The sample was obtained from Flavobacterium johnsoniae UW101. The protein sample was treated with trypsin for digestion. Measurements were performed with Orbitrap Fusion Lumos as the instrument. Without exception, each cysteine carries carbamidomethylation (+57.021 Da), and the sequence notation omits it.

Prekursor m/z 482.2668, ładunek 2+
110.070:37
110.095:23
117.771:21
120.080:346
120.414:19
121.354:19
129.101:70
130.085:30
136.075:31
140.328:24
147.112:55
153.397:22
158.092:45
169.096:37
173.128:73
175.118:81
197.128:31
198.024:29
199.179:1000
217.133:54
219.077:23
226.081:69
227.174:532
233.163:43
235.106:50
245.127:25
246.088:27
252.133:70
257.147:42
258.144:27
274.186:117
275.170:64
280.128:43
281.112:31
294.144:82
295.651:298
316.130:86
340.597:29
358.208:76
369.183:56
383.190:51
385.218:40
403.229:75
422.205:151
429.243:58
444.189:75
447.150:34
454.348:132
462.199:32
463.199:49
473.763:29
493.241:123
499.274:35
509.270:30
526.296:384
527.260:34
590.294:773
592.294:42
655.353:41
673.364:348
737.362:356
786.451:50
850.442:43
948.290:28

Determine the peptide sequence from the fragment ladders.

The neutral mass is 962.519 Da for the 2+ precursor at m/z 482.2668.

Series: y; read from: C-terminus; start: water plus a proton (19.018):
y1 147.112: +128.094 = K
y2 275.170: +128.058 = Q
y3 422.205: +147.035 = M(+15.99)
y4 493.241: +71.036 = A
y5 590.294: +97.053 = P
y6 737.362: +147.068 = F
y7 850.442: +113.080 = L/I
Interval from the last y ion to the full peptide (MH+): 113.08 = L/I

This spectrum was matched to ILFPAM(+15.99)QK, which has a computed mass of 962.526 Da. The steps do not tell L from I, so the letters chosen there are not shown by the ladders.

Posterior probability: 99%
Ions assigned:
* 120.080 = imm F
* 129.101 = y1-H2O
* 130.085 = y1-NH3
* 147.112 = y1
* 169.096 = int(PA)
* 199.179 = a2
* 217.133 = int(FP-CO)
* 219.077 = int(AM(+15.99))
* 227.174 = b2
* 245.127 = int(FP)
* 258.144 = y2-NH3
* 275.170 = y2
* 295.651 = y5²⁺
* 316.130 = int(PAM(+15.99))
* 358.208 = y3-CH4SO
* 369.183 = y6²⁺
* 422.205 = y3
* 429.243 = y4-CH4SO
* 444.189 = int(PAM(+15.99)Q)
* 463.199 = int(FPAM(+15.99))
* 493.241 = y4
* 526.296 = y5-CH4SO
* 590.294 = y5
* 673.364 = y6-CH4SO
* 737.362 = y6
* 786.451 = y7-CH4SO
* 850.442 = y7